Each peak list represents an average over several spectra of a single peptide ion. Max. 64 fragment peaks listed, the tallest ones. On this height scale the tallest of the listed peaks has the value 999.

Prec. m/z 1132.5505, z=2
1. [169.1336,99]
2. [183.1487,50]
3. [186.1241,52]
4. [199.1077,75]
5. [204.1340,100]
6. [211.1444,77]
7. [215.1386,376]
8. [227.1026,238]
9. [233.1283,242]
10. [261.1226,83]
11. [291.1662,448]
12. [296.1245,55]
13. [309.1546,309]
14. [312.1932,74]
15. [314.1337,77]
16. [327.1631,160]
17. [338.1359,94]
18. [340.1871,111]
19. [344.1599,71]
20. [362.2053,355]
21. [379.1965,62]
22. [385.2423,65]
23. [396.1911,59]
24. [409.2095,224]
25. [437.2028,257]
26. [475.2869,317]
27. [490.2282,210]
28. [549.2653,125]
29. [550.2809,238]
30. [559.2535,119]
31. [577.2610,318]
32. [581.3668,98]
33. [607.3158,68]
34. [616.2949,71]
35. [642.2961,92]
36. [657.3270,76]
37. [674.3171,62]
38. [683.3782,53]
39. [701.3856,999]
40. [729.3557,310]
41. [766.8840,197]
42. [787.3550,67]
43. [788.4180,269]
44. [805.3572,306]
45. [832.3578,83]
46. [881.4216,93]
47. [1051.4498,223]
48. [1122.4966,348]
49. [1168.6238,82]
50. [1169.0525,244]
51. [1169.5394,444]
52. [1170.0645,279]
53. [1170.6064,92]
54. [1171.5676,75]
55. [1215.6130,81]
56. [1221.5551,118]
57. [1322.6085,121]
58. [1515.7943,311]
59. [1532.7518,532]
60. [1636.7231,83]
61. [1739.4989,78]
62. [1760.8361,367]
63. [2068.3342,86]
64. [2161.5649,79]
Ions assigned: 204.1340 (y2), 291.1662 (y3), 362.2053 (y4), 475.2869 (y5), 701.3856 (y7), 788.4180 (y8), 261.1226 (b2), 490.2282 (b4), 577.2610 (b5), 674.3171 (b6), 186.1241 (y2-H2O), 683.3782 (y7-H2O), 1215.6130 (y13-H2O), 344.1599 (b3-H2O), 559.2535 (b5-H2O), 233.1283 (a2), 549.2653 (a5), 296.1245 (SPE-H2O internal), 309.1546 (PTQ-H2O internal), 312.1932 (PLT internal), 314.1337 (SPE internal), 327.1631 (PTQ internal), 340.1871 (PEL internal), 385.2423 (LTVA internal)
Leading candidate: YPTQSPM[+15.9949]PLTVACASPELASGK
Confidence in the match: 0.70
Not ruled out: YPTQSPMP[+15.9949]LTVACASPELASGK (0.20)
Too few site-determining ions to place the modification firmly.

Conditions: Sample source (organism): Escherichia coli. The experiment used HCD for fragmentation.